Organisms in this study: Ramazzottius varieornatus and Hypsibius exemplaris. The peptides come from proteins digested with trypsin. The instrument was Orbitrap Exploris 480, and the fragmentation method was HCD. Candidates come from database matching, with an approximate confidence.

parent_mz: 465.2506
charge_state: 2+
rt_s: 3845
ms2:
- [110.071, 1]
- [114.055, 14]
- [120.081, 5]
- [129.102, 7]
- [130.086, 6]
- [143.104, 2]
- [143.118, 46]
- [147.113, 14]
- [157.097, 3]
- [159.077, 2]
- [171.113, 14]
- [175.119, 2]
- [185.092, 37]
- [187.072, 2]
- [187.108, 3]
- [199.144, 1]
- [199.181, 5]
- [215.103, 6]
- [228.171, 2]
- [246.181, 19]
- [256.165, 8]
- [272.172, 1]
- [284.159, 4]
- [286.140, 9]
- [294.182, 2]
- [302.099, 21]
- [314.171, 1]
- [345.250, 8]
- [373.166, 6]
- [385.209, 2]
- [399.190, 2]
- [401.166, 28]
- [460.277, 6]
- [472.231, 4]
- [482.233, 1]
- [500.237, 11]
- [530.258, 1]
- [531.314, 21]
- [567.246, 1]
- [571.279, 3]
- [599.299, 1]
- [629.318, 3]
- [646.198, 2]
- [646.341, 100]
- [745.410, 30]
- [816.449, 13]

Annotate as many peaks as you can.
y1 at 147.113; y2 at 246.181; y3 at 345.250; y4 at 460.277; y5 at 531.314; y6 at 646.341; y7 at 745.410; y8 at 816.449; b1 at 114.055; b2 at 185.092; b3 at 284.159; b4 at 399.190; y1-H2O at 129.102; y1-NH3 at 130.086; y2-H2O at 228.171; y6-NH3 at 629.318; b6-H2O at 567.246; a2 at 157.097; a3 at 256.165; internal AV-CO at 143.118; internal DA-CO at 159.077; internal AV at 171.113; internal DA at 187.072; internal VD-CO at 187.108; internal VV at 199.144; internal VD at 215.103; internal AVD at 286.140; internal DAD at 302.099; internal DVV at 314.171; internal ADVV at 385.209; internal VDAD at 401.166

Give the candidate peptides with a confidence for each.
- [+42.0106]-AAVDADVVK: almost certain, 99%

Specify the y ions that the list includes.
y1, y2, y3, y4, y5, y6, y7 and y8.

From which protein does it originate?
arginine kinase (RvY_03866-1, A0A1D1UWK8, Ramazzottius varieornatus), residues 2 to 10.